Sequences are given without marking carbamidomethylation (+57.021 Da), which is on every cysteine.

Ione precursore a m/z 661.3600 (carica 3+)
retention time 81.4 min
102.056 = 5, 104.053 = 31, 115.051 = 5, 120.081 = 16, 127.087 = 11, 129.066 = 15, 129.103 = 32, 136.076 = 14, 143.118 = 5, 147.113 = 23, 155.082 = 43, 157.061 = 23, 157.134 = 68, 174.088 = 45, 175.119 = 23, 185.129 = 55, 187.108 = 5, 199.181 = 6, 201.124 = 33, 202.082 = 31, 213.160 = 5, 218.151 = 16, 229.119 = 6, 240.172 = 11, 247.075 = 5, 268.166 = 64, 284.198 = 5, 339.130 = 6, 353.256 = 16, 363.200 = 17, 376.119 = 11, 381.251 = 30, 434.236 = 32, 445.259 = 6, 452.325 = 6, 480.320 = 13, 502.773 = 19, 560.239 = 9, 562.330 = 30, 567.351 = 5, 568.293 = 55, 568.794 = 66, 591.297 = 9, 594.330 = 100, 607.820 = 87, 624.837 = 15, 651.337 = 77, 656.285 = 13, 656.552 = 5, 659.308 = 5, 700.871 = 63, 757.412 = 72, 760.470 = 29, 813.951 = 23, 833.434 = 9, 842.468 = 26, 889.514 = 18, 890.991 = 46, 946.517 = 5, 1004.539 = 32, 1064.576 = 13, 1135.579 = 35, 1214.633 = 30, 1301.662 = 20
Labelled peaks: imm M at 104.053, y1-18 at 129.103, y1 at 147.113, a2 at 174.088, y2-17 at 201.124, b2 at 202.082, y2 at 218.151, internal PGL at 268.166, internal GLL at 284.198, b4-17 at 339.130, internal PGLL at 381.251, internal PGLLV at 480.320, internal PGLLVS at 567.351, y5 at 591.297, y17(3+) at 594.330, y11(2+) at 607.820, y12(2+) at 651.337, y13(2+) at 700.871, y14(2+) at 757.412, y15(2+) at 813.951, y7 at 833.434, y16(2+) at 842.468, y17(2+) at 890.991, y8 at 946.517, y11 at 1214.633, y12 at 1301.662
Best match: NSPGLLVSPGNLNKNMQAK (prob. 90%)
Molecular formula: C84H144N26O27S | Source protein: Myocyte-specific enhancer factor 2C (MEF2C, Q06413) | Residues: 221-239 | Protein's organism: Homo sapiens | Precursor neutral mass: 1981.058 Da | Order not fixed by the main ion series: N1-S2, P9-N11, N13-K14, N15-Q17
Likely interfering peptide: ALMDEVVKATSR [z=2] - y1 at 175.119, b2 at 185.129, y3 at 363.200, y4 at 434.236, b5 at 560.239, y5 at 562.330, b6 at 659.308, y7 at 760.470, y8 at 889.514, y9 at 1004.539, y10 at 1135.579

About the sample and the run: Species of origin: Homo sapiens. The sample: strain: K562; material: cytoplasmic fraction; extract: total protein; method: nanoLC-MS/MS Q Exactive Plus, data-dependent. Protease used: trypsin. The experiment used HCD for fragmentation.